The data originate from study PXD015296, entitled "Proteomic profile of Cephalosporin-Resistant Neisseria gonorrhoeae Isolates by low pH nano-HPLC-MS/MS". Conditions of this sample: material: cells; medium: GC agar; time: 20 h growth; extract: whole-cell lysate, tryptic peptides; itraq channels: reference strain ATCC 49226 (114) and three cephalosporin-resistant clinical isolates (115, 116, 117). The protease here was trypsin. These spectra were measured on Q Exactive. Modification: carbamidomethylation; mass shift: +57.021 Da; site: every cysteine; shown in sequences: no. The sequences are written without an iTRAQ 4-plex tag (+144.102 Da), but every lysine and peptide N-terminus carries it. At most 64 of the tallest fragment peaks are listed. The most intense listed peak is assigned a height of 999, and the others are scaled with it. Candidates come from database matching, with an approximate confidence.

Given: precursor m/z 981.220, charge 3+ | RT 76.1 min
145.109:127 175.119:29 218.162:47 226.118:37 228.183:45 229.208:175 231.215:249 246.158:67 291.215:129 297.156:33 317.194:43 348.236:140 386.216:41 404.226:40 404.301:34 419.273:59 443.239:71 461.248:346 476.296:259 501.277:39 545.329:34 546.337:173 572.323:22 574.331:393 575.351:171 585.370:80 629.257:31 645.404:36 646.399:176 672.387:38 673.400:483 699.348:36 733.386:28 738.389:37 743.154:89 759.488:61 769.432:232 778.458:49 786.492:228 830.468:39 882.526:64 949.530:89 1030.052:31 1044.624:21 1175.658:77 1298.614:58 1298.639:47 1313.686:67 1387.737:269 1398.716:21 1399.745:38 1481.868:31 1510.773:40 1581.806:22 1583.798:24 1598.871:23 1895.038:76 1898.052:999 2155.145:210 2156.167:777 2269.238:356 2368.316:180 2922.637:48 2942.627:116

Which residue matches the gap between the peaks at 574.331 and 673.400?
Gap of 99.069 observed, consistent with residue mass 99.068 for valine (V).

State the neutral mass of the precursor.
Take the m/z, subtract 1.00728, multiply what remains by 3, and you get 2940.638 Da.

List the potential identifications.
TASGIVLPGAAAEKPDMGEVIAVGAGK, 0.99

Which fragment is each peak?
145.109  cleaved tag
218.162  a1
226.118  PGA internal
246.158  b1
291.215  y1
297.156  PGAA internal
317.194  b2
348.236  y2
386.216  b3-H2O
404.226  b3
419.273  y3
443.239  b4-H2O
461.248  b4
476.296  y4
546.337  a5
574.331  b5
629.257  PDMGEV internal
645.404  a6
646.399  y6
673.400  b6
759.488  y7
786.492  b7
830.468  y14^2+
949.530  b17^2+
1030.052  y19^2+
1044.624  y10
1175.658  y11
1387.737  y13
1898.052  b17
2156.167  y20
2269.238  y21
2368.316  y22

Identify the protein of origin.
Co-chaperonin GroES (groES, P77913), residues 21 to 47.

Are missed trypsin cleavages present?
No.

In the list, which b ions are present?
b1, b2, b3, b4, b5, b6, b7 and b17.